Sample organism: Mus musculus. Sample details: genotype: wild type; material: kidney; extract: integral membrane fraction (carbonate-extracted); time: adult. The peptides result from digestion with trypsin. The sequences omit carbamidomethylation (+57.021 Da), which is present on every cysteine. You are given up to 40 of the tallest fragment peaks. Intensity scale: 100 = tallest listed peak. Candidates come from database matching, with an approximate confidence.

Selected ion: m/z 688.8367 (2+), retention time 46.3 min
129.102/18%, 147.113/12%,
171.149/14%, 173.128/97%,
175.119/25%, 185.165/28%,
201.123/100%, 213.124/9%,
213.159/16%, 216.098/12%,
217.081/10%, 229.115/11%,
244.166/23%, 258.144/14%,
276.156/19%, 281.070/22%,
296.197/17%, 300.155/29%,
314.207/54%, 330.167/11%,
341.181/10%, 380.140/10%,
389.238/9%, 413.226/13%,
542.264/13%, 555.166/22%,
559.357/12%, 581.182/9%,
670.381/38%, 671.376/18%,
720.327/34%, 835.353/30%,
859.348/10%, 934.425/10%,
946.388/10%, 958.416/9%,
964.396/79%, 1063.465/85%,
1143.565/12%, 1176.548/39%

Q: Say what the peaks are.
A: y6 = 720.327, y7 = 835.353, y8 = 964.396, y9 = 1063.465, y10 = 1176.548, b2 = 201.123, b3 = 314.207, b10 = 1143.565, y2-18 = 216.098, y2-17 = 217.081, y8-18 = 946.388, b3-18 = 296.197, a2 = 173.128, internal-IV-28 = 185.165, internal-IV = 213.159

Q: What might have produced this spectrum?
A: SIIVEDNRSEQS [secure]